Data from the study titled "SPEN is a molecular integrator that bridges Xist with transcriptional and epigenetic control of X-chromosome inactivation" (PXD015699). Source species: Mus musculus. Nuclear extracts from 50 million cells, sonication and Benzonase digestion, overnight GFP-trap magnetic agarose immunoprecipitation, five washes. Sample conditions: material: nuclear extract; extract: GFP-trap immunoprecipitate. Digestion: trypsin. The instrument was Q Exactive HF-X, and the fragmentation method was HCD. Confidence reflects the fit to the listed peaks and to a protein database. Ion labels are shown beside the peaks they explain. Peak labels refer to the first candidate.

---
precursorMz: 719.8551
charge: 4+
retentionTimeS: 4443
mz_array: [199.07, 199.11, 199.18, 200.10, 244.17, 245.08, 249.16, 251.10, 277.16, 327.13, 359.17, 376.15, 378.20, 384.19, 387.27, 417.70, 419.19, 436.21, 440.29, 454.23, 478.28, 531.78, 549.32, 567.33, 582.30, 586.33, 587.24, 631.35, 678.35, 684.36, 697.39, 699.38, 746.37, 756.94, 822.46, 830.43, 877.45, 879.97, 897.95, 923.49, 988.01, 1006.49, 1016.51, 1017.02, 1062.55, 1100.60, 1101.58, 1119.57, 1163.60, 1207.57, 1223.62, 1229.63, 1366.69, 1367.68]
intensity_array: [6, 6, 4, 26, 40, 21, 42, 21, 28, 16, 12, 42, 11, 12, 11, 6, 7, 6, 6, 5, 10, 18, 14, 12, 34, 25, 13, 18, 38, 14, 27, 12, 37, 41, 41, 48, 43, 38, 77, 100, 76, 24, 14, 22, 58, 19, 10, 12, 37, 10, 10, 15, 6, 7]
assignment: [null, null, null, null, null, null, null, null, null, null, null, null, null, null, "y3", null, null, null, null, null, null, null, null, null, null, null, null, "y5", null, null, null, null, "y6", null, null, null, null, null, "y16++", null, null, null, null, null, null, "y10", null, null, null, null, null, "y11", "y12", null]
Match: VSASFTSTAMVPETTHEAAVIDEDVLR
Chance of being right: 90%
Next best: none
Mass error: +0.1 ppm
Intensity explained: 14%
Backbone bonds with an ion: 7 of 26
Protein's organism: Mus musculus